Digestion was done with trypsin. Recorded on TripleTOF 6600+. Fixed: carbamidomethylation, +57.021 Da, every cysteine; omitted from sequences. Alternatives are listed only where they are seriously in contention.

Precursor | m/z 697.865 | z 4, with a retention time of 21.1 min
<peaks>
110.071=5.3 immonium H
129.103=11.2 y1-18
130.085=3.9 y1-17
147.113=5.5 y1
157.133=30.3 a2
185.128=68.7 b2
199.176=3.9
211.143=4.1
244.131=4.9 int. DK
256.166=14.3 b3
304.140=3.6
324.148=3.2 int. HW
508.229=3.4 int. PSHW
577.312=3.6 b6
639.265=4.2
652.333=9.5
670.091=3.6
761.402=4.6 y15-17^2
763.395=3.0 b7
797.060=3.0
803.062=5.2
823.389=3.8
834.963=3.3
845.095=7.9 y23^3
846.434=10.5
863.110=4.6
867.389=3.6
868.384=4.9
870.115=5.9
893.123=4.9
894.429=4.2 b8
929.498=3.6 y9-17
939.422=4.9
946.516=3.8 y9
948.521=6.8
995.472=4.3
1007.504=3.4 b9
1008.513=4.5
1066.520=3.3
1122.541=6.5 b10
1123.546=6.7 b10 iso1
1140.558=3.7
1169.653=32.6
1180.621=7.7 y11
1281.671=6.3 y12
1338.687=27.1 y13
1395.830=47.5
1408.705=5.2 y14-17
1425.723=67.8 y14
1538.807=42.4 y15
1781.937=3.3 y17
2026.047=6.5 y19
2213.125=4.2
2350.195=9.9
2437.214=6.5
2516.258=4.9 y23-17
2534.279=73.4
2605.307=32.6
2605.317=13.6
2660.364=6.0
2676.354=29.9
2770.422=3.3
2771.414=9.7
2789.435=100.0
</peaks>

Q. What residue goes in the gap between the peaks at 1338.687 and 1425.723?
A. Gap of 87.036 observed, consistent with residue mass 87.032 for serine (S).

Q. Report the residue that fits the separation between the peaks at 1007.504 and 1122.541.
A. A residue mass of 115.027, that of aspartate (D), matches the observed gap of 115.037.

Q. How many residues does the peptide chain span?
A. Peptide length = 26 residues.

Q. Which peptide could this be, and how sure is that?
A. LAAPSHWMLDKLSGTYAPRPSAGPHK
Assignment confidence: confident

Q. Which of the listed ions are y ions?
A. y1, y9, y11, y12, y13, y14, y15, y17, y19 and y23.

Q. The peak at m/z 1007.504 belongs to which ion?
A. m/z 1007.504 = b9; the first 9 residues (LAAPSHWML), charge 1+.

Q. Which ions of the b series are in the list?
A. b2, b3, b6, b7, b8, b9 and b10.

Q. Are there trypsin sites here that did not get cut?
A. Number missed: 1, directly after K11.